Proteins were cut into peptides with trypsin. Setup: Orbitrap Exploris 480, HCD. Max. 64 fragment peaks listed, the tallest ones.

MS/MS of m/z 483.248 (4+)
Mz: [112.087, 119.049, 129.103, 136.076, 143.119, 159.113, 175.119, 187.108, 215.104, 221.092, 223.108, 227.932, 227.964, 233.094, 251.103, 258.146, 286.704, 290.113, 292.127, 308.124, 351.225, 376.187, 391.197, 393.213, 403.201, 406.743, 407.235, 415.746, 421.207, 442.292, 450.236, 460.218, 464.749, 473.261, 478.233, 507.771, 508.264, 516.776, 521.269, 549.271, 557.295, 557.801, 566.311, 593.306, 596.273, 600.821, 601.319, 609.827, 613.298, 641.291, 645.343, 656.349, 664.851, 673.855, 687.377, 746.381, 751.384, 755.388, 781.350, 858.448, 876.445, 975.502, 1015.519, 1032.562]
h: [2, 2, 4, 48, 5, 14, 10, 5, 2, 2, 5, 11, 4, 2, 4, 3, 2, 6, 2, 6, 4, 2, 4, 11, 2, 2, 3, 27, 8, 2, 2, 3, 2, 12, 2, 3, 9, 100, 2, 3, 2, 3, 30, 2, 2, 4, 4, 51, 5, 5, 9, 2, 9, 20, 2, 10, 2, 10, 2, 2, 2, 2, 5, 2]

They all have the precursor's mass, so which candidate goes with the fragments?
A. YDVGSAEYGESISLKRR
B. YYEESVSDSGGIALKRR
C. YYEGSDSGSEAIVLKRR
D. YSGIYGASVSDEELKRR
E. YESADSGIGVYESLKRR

Chosen: D (YSGIYGASVSDEELKRR).

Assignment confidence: very strong, 99%
Peak annotations: 112.087 (imm R-NH3); 136.076 (imm Y); 159.113 (int(SV-CO)); 175.119 (y1); 187.108 (int(SV)); 221.092 (int(YG)); 223.108 (a2); 233.094 (b2-H2O); 251.103 (b2); 258.146 (int(SGI)); 286.704 (y4^2+); 290.113 (b3-H2O); 292.127 (int(YGA)); 308.124 (b3); 351.225 (y5^2+); 391.197 (int(GIYG)); 393.213 (a4); 403.201 (b4-H2O); 406.743 (y6-H2O^2+); 407.235 (y6-NH3^2+); 415.746 (y6^2+); 421.207 (b4); 442.292 (y3-NH3); 464.749 (y7-NH3^2+); 473.261 (y7^2+); 507.771 (y8-H2O^2+); 508.264 (y8-NH3^2+); 516.776 (y8^2+); 557.801 (y9-NH3^2+); 566.311 (y9^2+); 600.821 (y10-H2O^2+); 601.319 (y10-NH3^2+); 609.827 (y10^2+); 613.298 (a6); 641.291 (b6); 645.343 (y11^2+); 664.851 (y12-H2O^2+); 673.855 (y12^2+); 746.381 (y13-H2O^2+); 755.388 (y13^2+); 781.350 (b8-H2O); 1015.519 (y8-NH3)